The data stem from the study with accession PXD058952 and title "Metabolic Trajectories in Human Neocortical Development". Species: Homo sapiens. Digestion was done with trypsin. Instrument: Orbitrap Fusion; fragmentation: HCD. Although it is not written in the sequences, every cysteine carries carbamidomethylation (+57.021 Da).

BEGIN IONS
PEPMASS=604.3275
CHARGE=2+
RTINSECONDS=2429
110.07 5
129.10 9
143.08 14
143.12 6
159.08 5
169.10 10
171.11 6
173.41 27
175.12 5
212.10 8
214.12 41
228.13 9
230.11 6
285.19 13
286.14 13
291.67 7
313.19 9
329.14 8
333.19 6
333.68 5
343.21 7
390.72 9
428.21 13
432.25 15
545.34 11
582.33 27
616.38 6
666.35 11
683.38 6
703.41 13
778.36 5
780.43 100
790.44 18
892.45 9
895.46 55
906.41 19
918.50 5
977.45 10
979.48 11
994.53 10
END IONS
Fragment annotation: 175.12 (y1 +R); 343.21 (y3 +PA); 582.33 (y6 +PAA); 291.67 (y6(2+)); 683.38 (y7 +T); 780.43 (y8 +P); 390.72 (y8(2+)); 895.46 (y9 +D); 994.53 (y10 +V); 143.08 (b2 +AA); 214.12 (b3 +A); 313.19 (b4 +V); 428.21 (b5 +D); 666.35 (y7-NH3); 333.19 (y7-H2O(2+)); 333.68 (y7-NH3(2+)); 285.19 (a4); 143.12 (internal AV-CO); 169.10 (internal PA); 171.11 (internal AV); 286.14 (internal AVD)
Likeliest peptide: AAAVDPTPAAPAR - high
Formula: C52H86N16O17; Share of listed intensity explained: 65%; Cleavages seen: 8 of 12; Organism: Homo sapiens; Order not fixed by the main ion series: P8-A10, P11-A12